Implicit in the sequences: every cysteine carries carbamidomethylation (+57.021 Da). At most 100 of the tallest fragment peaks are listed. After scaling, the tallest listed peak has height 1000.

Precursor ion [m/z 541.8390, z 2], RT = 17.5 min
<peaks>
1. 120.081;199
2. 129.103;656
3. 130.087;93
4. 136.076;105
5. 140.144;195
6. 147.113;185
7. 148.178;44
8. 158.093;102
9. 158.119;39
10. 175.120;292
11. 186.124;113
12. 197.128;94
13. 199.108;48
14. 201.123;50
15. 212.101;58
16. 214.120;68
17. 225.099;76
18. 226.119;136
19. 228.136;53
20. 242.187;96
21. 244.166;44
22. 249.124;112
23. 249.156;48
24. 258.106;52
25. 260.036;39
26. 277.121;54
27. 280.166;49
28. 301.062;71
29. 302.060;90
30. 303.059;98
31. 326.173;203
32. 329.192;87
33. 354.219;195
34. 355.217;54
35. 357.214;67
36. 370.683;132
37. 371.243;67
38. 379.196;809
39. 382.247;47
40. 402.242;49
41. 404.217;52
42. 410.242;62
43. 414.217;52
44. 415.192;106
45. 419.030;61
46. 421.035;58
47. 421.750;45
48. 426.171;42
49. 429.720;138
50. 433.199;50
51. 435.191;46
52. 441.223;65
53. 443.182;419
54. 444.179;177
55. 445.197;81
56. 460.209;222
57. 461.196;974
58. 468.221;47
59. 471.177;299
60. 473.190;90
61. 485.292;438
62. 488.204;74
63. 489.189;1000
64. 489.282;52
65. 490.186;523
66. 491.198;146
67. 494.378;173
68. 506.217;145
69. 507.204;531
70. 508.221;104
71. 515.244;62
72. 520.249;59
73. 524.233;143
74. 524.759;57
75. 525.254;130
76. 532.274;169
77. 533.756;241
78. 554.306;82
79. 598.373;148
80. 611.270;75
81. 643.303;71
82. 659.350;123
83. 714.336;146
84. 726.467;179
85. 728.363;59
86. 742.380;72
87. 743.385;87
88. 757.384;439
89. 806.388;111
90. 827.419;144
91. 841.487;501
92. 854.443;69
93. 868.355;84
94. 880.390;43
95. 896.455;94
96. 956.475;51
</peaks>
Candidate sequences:
1. LKDKIPNVR | 0.90
Modifications: none | Molecular formula: C48H87N15O13 | Theoretical neutral mass: 1081.6608 Da | Precursor error: +2.5 ppm | From protein: Condensin complex subunit 3 (NCAPG, Q9BPX3) | Species: Homo sapiens
Peak labels: y7 at 841.487 | y4 at 485.292 | y1 at 175.120 | y6 at 726.467 | y5 at 598.373 | y1-NH3 at 158.093 | b2 at 242.187 | b3 at 357.214 | y6-NH3++ at 355.217

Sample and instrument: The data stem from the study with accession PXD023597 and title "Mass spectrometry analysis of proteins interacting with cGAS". Species sampled: Homo sapiens. Cell lysates immunoprecipitated with S-protein agarose; eluates separated by SDS-PAGE, whole lane cut into 2-mm slices, trypsin-digested, analysed by LC-MS/MS on an Orbitrap Elite; searched with Proteome Discoverer 2.3 against human UniProt. Experimental condition: strain: HEK293A; material: cell lysate immunoprecipitate; extract: S-protein agarose pull-down, SDS-PAGE gel slices, trypsin digest. Digestion was done with trypsin. Mass spectrometer LTQ Orbitrap Elite, fragmentation HCD.